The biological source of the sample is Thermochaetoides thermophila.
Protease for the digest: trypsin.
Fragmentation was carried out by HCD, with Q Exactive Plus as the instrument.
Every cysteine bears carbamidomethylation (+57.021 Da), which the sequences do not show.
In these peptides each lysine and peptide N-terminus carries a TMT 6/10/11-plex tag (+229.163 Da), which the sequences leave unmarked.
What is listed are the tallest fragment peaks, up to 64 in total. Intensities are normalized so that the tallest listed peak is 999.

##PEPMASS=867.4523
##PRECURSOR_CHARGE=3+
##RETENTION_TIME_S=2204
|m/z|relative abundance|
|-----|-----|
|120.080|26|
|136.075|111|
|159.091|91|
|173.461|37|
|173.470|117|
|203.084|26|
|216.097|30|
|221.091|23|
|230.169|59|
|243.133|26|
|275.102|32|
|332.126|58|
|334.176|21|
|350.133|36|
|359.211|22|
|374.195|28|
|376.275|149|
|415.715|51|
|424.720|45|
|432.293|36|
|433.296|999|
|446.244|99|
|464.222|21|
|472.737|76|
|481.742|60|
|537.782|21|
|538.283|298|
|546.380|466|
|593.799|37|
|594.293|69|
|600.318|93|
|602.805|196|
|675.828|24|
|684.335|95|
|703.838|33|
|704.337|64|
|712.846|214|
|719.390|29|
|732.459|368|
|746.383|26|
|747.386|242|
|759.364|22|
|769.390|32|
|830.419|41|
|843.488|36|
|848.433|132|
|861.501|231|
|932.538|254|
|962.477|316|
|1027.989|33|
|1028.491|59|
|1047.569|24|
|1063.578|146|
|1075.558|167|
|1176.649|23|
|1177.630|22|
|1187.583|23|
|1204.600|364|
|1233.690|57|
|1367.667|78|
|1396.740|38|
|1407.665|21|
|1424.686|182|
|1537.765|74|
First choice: ESPGFTNLEYGLMAEWLGK [very strong]
Modifications: only the fixed ones | Molecular formula: C114[13C]8H184N24[15N]2O34S | Error: -1.8 ppm | Matched intensity: 74% | Cleavages seen: 17 of 18 | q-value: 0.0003 | From protein: Dehydrogenase-like protein (CTHT_0028640, G0S7S4) | Species: Chaetomium thermophilum | Measured neutral mass: 2599.335 Da | Order taken from the database: P3-G4
Peak assignments: 376.28 [y1 +K], 433.30 [y2 +G], 546.38 [y3 +L], 732.46 [y4 +W], 861.50 [y5 +E], 932.54 [y6 +A], 1063.58 [y7 +M], 1233.69 [y9 +GL], 1396.74 [y10 +Y], 359.21 [b1 +E], 446.24 [b2 +S], 600.32 [b4 +PG], 747.39 [b5 +F], 848.43 [b6 +T], 962.48 [b7 +N], 1075.56 [b8 +L], 1204.60 [b9 +E], 1367.67 [b10 +Y], 1424.69 [b11 +G], 1537.77 [b12 +L], 843.49 [y5-H2O], 830.42 [b6-H2O], 1187.58 [b9-NH3], 1407.67 [b11-NH3], 719.39 [a5], 1047.57 [a8], 203.08 [int MA], 216.10 [int TN], 221.09 [int YG], 243.13 [int LE], 332.13 [int MAE], 334.18 [int YGL], 350.13 [int EYG], 120.08 [imm. F], 136.08 [imm. Y], 159.09 [imm. W], 230.17 [cleaved tag]